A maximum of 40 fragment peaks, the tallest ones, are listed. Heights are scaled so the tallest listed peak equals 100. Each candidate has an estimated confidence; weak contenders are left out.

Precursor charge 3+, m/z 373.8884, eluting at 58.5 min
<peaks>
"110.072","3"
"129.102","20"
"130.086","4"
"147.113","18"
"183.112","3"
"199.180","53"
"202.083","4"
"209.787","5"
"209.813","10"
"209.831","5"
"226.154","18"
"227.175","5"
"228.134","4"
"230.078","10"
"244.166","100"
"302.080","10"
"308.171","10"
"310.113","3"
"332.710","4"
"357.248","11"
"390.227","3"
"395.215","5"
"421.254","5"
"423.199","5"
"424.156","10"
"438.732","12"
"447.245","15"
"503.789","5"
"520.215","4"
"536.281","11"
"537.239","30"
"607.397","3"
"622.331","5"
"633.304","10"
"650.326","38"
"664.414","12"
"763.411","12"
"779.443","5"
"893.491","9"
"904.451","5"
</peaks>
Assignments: 110.072 imm(H) | 129.102 y(1)-H2O | 130.086 y(1)-NH3 | 147.113 y(1) | 199.180 a(2) | 202.083 internal ND-CO | 226.154 y(2)-H2O | 227.175 b(2) | 228.134 internal LN | 230.078 internal ND | 244.166 y(2) | 308.171 internal GHL | 310.113 internal DGH | 332.710 y(6)²⁺ | 357.248 y(3) | 390.227 y(7)²⁺ | 421.254 internal GHLI | 423.199 internal DGHL | 424.156 internal NDGH | 438.732 y(8)-NH3²⁺ | 447.245 y(8)²⁺ | 503.789 y(9)²⁺ | 607.397 y(5) | 622.331 a(6) | 633.304 b(6)-NH3 | 650.326 b(6) | 664.414 y(6) | 763.411 b(7) | 779.443 y(7) | 893.491 y(8)
Sequences that fit:
- LLNDGHLIPK (99%)
Modifications: none
Molecular formula: C51H86N14O14
Error: -1.3 ppm
Bonds covered: 9 of 9
Protein's organism: Liquorilactobacillus hordei
Observed mass: 1118.643 Da
Order taken from the database: none

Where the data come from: Cultures TCA-precipitated, acetone washed, urea lysis with glass-bead disruption, DTT reduction, chloroacetamide alkylation, trypsin digestion, C18 desalting; nanoLC C18 120 min gradient on Q Exactive HF, data-dependent HCD, label-free. Recorded for this sample: organism: Liquorilactobacillus hordei; strain: TMW 1.1822; material: whole culture cells; treatment: none (single culture); time: 10 hour; medium: water kefir medium. Enzymatic digestion was performed using trypsin. The mass spectrometer used was Q Exactive HF, with HCD as the fragmentation method.